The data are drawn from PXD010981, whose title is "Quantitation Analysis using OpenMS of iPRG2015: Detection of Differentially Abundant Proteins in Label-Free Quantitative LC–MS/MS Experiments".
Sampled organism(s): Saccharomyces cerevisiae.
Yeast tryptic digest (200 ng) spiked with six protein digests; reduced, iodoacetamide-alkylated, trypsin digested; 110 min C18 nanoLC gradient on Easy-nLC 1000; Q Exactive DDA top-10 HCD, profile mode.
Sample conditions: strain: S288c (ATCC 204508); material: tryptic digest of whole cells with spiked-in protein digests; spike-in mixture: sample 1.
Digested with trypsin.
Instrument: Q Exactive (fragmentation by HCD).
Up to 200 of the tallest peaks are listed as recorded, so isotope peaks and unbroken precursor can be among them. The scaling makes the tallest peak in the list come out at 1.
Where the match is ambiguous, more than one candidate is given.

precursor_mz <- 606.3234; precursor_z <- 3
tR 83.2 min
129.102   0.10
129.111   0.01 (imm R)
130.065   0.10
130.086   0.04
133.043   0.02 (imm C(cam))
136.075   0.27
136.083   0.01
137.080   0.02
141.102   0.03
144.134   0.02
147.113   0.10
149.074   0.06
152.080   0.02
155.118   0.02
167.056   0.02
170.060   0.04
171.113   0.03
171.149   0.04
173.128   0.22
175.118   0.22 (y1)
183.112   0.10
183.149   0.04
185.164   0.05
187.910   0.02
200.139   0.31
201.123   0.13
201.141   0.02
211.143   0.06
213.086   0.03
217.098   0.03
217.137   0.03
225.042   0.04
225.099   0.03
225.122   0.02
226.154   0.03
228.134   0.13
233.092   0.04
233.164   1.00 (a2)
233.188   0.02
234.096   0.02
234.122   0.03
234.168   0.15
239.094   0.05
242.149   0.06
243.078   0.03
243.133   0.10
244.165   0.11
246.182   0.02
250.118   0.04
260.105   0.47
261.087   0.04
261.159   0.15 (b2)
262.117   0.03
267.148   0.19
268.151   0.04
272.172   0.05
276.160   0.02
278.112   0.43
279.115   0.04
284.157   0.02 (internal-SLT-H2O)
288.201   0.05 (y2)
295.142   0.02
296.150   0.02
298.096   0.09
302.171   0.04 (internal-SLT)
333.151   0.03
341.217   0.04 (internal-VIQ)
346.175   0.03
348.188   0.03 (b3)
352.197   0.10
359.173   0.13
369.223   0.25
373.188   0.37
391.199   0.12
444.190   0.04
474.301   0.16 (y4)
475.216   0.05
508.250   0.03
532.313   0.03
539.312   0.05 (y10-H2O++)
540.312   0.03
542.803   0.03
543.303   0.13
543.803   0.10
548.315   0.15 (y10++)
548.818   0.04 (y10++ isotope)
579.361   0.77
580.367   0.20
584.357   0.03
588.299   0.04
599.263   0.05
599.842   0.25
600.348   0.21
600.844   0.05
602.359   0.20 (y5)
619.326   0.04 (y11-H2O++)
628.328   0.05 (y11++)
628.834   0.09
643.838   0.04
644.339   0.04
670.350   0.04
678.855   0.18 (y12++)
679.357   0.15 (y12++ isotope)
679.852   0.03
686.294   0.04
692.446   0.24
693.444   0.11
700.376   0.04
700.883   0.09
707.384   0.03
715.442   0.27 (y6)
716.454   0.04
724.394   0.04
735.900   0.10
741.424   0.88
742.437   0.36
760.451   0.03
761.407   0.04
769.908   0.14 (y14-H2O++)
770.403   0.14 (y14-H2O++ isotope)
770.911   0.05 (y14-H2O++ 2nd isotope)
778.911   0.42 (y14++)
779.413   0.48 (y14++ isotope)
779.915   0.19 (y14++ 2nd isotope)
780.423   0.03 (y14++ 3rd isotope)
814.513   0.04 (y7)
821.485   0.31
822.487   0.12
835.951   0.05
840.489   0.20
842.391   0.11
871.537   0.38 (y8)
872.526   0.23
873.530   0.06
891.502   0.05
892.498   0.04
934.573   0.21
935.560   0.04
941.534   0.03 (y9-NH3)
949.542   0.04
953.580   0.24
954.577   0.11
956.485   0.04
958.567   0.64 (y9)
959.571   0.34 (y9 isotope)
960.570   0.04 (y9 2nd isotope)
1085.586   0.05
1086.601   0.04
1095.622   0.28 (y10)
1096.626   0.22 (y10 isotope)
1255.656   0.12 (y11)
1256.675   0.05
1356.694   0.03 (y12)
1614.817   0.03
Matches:
1. FISLTC(cam)HSGVIQSVLR (fairly confident, 90%)
Chemical formula: C80H133N23O23S
Precursor error: -10.0 ppm
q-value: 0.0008
Protein's organism: Saccharomyces cerevisiae
Order not shown by the fragments: F1-I2, S13-V14